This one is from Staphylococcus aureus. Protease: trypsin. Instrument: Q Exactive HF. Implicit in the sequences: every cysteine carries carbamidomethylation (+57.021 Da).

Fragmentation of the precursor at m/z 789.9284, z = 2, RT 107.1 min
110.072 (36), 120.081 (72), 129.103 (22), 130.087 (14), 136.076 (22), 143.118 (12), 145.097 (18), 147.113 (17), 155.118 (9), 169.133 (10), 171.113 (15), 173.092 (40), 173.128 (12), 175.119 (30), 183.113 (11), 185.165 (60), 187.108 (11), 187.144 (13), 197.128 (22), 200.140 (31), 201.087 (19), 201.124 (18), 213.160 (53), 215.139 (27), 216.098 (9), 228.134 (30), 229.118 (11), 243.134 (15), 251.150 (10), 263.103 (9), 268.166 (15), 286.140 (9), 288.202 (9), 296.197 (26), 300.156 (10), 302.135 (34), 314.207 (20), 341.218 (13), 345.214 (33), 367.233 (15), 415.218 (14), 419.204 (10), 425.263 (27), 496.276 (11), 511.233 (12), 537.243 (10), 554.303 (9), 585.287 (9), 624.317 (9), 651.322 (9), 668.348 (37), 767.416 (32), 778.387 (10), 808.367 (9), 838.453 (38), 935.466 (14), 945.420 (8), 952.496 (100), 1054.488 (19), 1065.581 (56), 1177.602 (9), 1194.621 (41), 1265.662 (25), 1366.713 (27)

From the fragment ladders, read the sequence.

The precursor sits at m/z 789.9284 with charge 2+, so the neutral mass is 1577.842 Da.

y series, C-terminal end first, starting from the mass of water plus a proton (19.018):
y1 175.119: +156.101 = R
y2 288.202: +113.083 = L/I
y3 425.263: +137.061 = H
y4 554.303: +129.040 = E
y5 668.348: +114.045 = N
y6 767.416: +99.068 = V
y7 838.453: +71.037 = A
y8 952.496: +114.043 = N
y9 1065.581: +113.085 = L/I
y10 1194.621: +129.040 = E
y11 1265.662: +71.041 = A
y12 1366.713: +101.051 = T
Whole peptide (MH+) minus the last y ion: 212.14 = maybe L/I + V; order not shown

From a start of one proton (1.007), the b ions read from the N-terminal end:
b2 213.160: +212.153 = maybe L/I + V; order not shown
b3 314.207: +101.047 = T

Result: {212.153}TAELNAVNEHLR, incomplete where a mass is shown. Any L could be I.

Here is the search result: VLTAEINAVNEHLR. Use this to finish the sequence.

VL accounts for the 212.153 gap (calc. 212.152).
The whole peptide comes to 1577.853 Da, against 1577.842 measured.

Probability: 0.90
Fragment matches: 110.072 H immonium, 143.118 int AV-CO, 145.097 int TA-CO, 171.113 int AV, 173.092 int TA, 175.119 y1, 185.165 a2, 187.144 int LT-CO, 197.128 int LT-H2O, 200.140 int IN-CO, 201.087 int AE, 213.160 b2, 215.139 int LT, 228.134 int IN, 243.134 int EI, 251.150 int HL, 288.202 y2, 296.197 b3-H2O, 302.135 int TAE, 314.207 b3, 367.233 b4-H2O, 415.218 int LTAE, 425.263 y3, 496.276 b5-H2O, 554.303 y4, 651.322 y5-NH3, 668.348 y5, 767.416 y6, 838.453 y7, 935.466 y8-NH3, 952.496 y8, 1065.581 y9, 1177.602 y10-NH3, 1194.621 y10, 1265.662 y11, 1366.713 y12